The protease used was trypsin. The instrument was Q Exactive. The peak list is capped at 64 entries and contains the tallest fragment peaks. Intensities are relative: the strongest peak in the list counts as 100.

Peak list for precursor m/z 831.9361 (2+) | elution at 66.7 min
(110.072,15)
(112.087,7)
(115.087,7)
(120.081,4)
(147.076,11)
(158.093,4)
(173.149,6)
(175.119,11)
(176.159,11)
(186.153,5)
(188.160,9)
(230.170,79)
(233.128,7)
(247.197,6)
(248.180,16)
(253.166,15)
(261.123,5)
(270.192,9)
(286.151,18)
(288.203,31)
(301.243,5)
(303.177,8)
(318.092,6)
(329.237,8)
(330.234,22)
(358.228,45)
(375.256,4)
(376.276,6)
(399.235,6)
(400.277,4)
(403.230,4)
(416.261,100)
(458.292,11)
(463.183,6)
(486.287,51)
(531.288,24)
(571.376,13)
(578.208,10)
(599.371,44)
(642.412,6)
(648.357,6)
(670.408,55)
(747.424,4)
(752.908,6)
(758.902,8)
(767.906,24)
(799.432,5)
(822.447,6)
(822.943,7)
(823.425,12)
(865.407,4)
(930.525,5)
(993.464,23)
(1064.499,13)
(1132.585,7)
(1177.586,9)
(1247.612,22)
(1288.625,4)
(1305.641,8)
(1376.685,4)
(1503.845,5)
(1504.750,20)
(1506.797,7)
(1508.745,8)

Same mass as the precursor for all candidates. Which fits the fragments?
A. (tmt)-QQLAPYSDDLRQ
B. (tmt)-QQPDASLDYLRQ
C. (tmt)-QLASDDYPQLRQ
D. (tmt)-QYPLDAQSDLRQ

Choice A, (tmt)-QQLAPYSDDLRQ. Matching b and y ions: 16 for A, 9 for B, 7 for C and 9 for D.

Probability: 0.99
Annotation: 416.26 (y3+), 230.17 (cleaved tag), 670.41 (b4+), 486.29 (b2+), 358.23 (b1+), 599.37 (b3+), 531.29 (y4+), 993.46 (y8+), 1247.61 (b9+), 330.23 (a1+), 286.15 (y2-NH3+), 571.38 (a3+), 1064.50 (y9+), 823.43 (prec-NH3++), 147.08 (y1+), 458.29 (a2+), 578.21 (internal PYSDD), 1177.59 (y10+), 270.19 (internal LR), 758.90 (b11++), 303.18 (y2+), 1305.64 (y11+), 1132.59 (b8+), 233.13 (internal PY-CO), 112.09 (imm(R-NH3)), 642.41 (a4+), 318.09 (internal SDD), 463.18 (internal PYSD), 399.24 (y3-NH3+), 930.53 (b6+), 261.12 (internal PY), 1288.63 (y11-NH3+)